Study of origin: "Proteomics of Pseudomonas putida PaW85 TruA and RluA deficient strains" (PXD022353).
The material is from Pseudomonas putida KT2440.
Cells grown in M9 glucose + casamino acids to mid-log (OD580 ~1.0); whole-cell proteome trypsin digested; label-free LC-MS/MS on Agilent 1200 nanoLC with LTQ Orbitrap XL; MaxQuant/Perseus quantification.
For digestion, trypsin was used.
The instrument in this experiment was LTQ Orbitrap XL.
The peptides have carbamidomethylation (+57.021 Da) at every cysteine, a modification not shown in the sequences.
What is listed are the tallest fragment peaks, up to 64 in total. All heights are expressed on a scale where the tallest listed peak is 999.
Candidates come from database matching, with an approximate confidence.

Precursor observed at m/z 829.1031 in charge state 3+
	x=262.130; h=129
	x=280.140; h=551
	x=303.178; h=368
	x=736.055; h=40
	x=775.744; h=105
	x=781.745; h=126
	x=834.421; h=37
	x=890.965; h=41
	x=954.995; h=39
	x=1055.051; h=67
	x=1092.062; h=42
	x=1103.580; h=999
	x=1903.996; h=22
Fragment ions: 303.178 is y2 +QR, 834.421 is y16^2, 890.965 is y17^2 +L, 954.995 is y18^2 +Q, 1055.051 is y20^2 +SL, 1103.580 is y21^2 +P, 736.055 is y21^3, 781.745 is y22^3 +H, 280.140 is b3 +AAH, 1092.062 is b22^2, 262.130 is b3-H2O
Top candidate: AAHPSLQLVTPGIRPAGSAQDDQR
Confidence in the match: 0.90
Competing matches: nothing close
Elemental formula: C105H173N35O35
Mass error: +1.7 ppm
Explained intensity: 95%
Bond coverage: 7 of 23
Protein: Orotidine 5'-phosphate decarboxylase (pyrF, Q88LW2)
Position in protein: 169-192
Neutral mass: 2484.287 Da